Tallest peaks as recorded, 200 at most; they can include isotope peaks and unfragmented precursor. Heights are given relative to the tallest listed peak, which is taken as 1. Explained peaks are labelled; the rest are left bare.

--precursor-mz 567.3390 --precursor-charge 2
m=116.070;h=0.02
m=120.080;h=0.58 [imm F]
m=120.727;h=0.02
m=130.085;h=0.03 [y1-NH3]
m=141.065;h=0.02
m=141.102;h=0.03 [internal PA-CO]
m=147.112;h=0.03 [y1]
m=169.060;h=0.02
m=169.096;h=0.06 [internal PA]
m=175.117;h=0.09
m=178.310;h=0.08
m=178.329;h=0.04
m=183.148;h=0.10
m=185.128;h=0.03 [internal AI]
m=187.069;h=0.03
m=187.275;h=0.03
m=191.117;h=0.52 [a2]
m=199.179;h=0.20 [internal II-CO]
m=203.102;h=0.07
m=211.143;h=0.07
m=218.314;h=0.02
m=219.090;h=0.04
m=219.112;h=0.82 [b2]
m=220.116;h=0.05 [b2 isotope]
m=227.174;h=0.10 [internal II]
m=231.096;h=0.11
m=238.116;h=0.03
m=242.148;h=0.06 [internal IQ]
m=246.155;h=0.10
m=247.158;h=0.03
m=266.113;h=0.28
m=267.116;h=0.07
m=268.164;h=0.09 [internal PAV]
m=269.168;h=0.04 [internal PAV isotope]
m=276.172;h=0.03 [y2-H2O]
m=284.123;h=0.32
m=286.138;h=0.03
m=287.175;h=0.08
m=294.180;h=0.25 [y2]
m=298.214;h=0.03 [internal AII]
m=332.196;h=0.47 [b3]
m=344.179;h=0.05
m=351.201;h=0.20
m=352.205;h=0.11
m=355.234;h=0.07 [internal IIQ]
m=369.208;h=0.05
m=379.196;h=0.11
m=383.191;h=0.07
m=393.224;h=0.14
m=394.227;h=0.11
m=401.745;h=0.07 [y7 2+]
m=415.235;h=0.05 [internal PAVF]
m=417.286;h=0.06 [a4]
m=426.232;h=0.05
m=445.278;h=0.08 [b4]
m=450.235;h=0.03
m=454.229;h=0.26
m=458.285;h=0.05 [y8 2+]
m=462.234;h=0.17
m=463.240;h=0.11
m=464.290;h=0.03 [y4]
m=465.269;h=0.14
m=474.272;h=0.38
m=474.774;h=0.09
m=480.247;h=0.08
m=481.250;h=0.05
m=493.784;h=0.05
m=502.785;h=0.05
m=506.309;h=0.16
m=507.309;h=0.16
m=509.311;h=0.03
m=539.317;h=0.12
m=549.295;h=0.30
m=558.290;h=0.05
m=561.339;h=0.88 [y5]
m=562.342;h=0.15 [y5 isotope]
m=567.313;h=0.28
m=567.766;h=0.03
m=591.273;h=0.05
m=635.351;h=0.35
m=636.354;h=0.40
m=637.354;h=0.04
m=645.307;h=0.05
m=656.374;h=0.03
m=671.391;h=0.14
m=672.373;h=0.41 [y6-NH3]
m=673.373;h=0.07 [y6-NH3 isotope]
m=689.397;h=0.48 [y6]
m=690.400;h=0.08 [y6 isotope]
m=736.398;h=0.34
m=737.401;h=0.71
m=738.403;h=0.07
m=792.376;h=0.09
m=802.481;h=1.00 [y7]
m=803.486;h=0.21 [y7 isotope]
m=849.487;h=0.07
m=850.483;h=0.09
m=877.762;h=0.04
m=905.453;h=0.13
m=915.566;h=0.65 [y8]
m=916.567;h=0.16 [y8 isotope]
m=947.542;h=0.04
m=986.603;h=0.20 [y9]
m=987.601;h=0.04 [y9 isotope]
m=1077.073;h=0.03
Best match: FAIIQPAVFK (confidence 99%)
Calculated mass: 1132.6645 Da | Mass error: -0.9 ppm | Share of listed intensity explained: 51% | Backbone bonds with an ion: 8 of 9 | Residues whose order the peaks leave open: A7-V8
Probably mixed in: EGPLTELFAR (2+, m/z 566.80): y1 175.117, b2 187.069, y2 246.155, b3 284.123, y3 393.224, y4 506.309, y5 635.351, y6 736.398, y7 849.487

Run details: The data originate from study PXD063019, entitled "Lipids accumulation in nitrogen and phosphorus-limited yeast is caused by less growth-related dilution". The study covers Yarrowia lipolytica and Rhodotorula toruloides. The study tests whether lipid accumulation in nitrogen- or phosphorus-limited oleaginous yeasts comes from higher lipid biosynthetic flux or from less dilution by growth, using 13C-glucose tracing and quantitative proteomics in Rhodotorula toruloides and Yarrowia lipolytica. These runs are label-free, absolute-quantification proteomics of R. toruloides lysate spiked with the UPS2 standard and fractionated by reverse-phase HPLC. Protease: trypsin. Fragmented by HCD.